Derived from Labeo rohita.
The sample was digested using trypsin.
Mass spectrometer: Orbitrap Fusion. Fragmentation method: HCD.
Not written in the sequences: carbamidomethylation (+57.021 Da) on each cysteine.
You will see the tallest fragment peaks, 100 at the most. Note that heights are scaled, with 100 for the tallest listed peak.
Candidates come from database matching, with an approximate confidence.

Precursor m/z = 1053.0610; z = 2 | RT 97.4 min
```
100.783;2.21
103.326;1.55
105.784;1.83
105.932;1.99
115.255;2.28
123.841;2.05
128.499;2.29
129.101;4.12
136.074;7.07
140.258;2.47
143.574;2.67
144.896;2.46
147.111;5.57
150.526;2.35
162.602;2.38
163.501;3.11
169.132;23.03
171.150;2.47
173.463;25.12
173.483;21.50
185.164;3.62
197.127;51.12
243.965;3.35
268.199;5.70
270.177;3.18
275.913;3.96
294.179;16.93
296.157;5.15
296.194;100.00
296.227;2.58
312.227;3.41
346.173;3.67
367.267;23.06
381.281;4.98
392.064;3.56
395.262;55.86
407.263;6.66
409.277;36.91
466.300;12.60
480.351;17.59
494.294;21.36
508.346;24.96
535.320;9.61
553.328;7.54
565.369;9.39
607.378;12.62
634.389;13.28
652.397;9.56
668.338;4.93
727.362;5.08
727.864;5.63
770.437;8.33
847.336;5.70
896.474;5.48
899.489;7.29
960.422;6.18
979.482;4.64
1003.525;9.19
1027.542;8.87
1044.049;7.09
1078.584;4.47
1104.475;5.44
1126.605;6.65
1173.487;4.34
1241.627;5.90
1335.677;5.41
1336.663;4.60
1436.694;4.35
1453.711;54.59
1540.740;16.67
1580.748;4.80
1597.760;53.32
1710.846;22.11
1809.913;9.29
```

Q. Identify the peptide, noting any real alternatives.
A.
1. VPVVLGSPDDVQEYISIFK - confident

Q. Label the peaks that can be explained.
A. 129.101: y1-H2O; 136.074: imm(Y); 147.111: y1; 169.132: a2; 197.127: b2; 268.199: a3; 270.177: int. VLG; 294.179: y2; 296.194: b3; 312.227: int. VVL; 367.267: a4; 395.262: b4; 407.263: y3; 409.277: int. PVVL; 466.300: int. PVVLG; 480.351: a5; 494.294: y4; 508.346: b5; 553.328: int. PVVLGS; 565.369: b6; 607.378: y5; 634.389: b7-H2O; 652.397: b7; 727.362: y12 2+; 727.864: y12 2+ M+1; 770.437: y6; 899.489: y7; 1003.525: y18 2+; 1027.542: y8; 1044.049: precursor-H2O 2+; 1078.584: b11; 1126.605: y9; 1241.627: y10; 1335.677: b13; 1436.694: y12-NH3; 1453.711: y12; 1540.740: y13; 1580.748: y14-NH3; 1597.760: y14; 1710.846: y15; 1809.913: y16